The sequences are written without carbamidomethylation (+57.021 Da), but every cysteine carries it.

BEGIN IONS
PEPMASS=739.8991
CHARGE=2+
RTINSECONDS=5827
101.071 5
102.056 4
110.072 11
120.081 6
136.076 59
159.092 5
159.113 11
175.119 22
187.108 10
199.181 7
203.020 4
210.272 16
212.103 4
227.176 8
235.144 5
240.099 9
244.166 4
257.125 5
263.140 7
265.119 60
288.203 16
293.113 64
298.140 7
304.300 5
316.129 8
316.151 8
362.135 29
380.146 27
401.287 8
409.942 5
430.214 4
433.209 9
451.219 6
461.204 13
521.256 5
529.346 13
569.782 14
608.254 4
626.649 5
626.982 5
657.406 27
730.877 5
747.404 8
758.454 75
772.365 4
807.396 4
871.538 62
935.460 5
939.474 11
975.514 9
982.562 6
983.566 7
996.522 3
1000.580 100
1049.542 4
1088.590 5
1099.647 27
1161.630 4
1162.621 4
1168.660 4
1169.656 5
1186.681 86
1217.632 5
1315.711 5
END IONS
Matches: {"YESVELTQQLLR": "99%"}
Mods: none
Calculated monoisotopic mass: 1477.7777 Da
Bond coverage: 10 of 11
Protein match: Histone H4 transcription factor (HINFP, Q9BQA5)
Species: Homo sapiens
Order not fixed by the main ion series: Y1-E2
Peak labels:
  1000.580 y8
  1186.681 y10
  758.454 y6
  293.113 b2
  871.538 y7
  265.119 a2
  136.076 imm(Y)
  362.135 b3-H2O
  657.406 y5
  380.146 b3
  1099.647 y9
  175.119 y1
  288.203 y2
  529.346 y4
  461.204 b4-H2O
  159.113 SV-CO internal
  187.108 SV internal
  227.176 LL internal
  401.287 y3
  316.151 ESV internal
  983.566 y8-H2O iso1
  298.140 ESV-H2O internal
  199.181 LL-CO internal
  982.562 y8-H2O
  1169.656 y10-NH3
  101.071 imm(Q)
  257.125 QQ internal
  102.056 imm(E)
  1168.660 y10-H2O
  608.254 b5

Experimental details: Species of origin: Homo sapiens. Experimental condition: strain: U2OS; material: cells; method: Q Exactive HF. Protein digestion was performed with trypsin. For these spectra the fragmentation method was HCD.